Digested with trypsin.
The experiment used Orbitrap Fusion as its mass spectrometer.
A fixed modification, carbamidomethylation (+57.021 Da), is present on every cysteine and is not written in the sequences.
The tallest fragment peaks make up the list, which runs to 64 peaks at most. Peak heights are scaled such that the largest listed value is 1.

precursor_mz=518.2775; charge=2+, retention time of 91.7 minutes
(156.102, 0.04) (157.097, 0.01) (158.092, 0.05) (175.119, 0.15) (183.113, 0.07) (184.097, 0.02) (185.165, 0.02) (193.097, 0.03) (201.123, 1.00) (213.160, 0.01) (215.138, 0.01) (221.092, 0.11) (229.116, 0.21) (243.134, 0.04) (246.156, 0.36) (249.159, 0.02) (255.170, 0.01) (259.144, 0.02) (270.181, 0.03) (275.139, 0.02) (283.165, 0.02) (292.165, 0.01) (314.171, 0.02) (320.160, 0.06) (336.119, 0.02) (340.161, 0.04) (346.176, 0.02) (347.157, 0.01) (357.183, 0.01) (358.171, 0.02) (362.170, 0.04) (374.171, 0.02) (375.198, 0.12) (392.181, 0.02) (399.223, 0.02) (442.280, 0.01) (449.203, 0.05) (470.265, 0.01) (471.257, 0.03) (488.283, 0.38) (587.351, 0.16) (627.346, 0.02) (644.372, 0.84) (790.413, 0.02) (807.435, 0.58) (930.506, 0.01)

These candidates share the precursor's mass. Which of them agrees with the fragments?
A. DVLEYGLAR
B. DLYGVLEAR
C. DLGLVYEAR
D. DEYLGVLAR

B.

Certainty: firm
Peak labels: 157.097 -> int GV, 158.092 -> y1-NH3, 175.119 -> y1, 185.165 -> int VL-CO, 193.097 -> int YG-CO, 201.123 -> a2, 213.160 -> int VL, 215.138 -> int LE-CO, 221.092 -> int YG, 229.116 -> b2, 243.134 -> int LE, 246.156 -> y2, 270.181 -> int GVL, 314.171 -> int LEA, 320.160 -> int YGV, 358.171 -> y3-NH3, 374.171 -> b3-H2O, 375.198 -> y3, 392.181 -> b3, 399.223 -> int GVLE, 449.203 -> b4, 471.257 -> y4-NH3, 488.283 -> y4, 587.351 -> y5, 627.346 -> y6-NH3, 644.372 -> y6, 807.435 -> y7